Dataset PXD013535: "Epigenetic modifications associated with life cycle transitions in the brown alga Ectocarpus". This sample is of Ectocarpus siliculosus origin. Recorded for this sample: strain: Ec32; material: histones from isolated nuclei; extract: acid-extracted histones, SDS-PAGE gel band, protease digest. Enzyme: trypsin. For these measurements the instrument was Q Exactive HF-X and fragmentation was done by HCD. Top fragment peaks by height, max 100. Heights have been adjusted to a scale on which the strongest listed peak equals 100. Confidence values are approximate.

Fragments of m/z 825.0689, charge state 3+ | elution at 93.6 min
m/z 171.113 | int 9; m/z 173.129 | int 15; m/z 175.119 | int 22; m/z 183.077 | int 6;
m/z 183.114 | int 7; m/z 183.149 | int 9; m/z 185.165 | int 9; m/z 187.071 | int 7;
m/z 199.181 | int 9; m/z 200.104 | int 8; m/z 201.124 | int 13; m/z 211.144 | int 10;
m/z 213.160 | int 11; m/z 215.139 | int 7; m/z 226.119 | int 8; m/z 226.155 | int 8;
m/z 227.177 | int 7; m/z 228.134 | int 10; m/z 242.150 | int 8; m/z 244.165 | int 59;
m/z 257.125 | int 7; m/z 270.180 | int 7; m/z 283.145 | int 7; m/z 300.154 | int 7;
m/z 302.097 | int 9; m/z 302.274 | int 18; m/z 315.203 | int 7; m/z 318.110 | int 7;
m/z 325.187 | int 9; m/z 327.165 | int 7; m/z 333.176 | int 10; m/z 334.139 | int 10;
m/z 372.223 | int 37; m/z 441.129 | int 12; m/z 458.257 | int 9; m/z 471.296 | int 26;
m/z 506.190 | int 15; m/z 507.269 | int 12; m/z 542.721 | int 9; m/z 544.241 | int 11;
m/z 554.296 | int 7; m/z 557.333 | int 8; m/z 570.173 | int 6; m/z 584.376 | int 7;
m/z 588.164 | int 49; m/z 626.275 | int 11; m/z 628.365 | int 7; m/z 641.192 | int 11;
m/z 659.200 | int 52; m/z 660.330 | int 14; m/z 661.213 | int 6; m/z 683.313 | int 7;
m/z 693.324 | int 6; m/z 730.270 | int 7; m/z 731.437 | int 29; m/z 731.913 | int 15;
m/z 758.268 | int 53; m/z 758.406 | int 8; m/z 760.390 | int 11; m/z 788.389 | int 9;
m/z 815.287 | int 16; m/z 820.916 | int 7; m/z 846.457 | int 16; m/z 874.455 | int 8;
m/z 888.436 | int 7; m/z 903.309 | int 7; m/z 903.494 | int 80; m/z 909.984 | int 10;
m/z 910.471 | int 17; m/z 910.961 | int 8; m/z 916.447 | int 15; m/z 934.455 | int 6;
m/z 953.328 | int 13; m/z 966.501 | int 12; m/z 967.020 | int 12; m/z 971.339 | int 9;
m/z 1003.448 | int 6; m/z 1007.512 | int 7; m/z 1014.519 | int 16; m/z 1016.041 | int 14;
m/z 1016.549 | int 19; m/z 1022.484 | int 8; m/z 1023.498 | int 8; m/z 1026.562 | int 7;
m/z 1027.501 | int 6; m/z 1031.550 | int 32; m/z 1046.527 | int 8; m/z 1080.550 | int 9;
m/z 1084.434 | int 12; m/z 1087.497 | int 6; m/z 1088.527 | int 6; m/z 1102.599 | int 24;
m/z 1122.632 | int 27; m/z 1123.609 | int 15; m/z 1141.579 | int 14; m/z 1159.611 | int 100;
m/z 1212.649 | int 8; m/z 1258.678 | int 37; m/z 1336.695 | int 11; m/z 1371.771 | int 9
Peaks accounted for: 244.17 y2+ | 315.20 y3+ | 372.22 y4+ | 471.30 y5+ | 584.38 y6+ | 903.49 y9+ | 1031.55 y10+ | 1159.61 y12+ | 1258.68 y13+ | 1371.77 y14+ | 441.13 b4+ | 588.16 b5+ | 659.20 b6+ | 758.27 b7+ | 815.29 b8+ | 226.16 y2-H2O+ | 1014.52 y10-NH3+ | 507.27 y10-H2O++ | 641.19 b6-H2O+ | 971.34 b10-H2O+ | 1084.43 b11-H2O+ | 730.27 a7+ | 171.11 internal-AV | 173.13 internal-SL-CO | 183.11 internal-SL-H2O | 185.17 internal-LV-CO | 199.18 internal-LL-CO | 200.10 internal-AQ | 201.12 internal-SL | 213.16 internal-LV | 226.12 internal-GAP | 227.18 internal-LL | 228.13 internal-AVG | 257.13 internal-GAQ | 270.18 internal-LVG | 325.19 internal-VGAP
Top hit: TSTC[Trioxidation]M[Oxidation]AVGSSLLVGAQGDFIVGAPK (probable, 85%) / another sequence or form (unlikely, 15%)
Modified residues: trioxidation on C4 and oxidation on M5
Elemental formula: C104H173N27O38S2
Precursor mass error: -1.1 ppm
Cleavages seen: 15 of 24
Protein's organism: Ectocarpus siliculosus
Order taken from the database: T1-C4, S9-L11, G14-A15, G17-F19, P24-K25